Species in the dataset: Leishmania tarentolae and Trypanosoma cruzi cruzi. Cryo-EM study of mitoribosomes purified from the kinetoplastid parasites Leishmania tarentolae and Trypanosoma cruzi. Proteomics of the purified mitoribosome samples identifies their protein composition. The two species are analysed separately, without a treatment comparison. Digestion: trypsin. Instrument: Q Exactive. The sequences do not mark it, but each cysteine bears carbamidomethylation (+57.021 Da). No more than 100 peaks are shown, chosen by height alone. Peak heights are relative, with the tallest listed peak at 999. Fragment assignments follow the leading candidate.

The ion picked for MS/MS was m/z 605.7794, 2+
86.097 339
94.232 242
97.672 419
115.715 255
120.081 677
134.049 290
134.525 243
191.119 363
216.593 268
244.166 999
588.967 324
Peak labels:
244.166,y2 +PK
191.119,a2
120.081,immonium F
Possible identities: {"FAM[+15.9949]ENRDSPK": 0.60}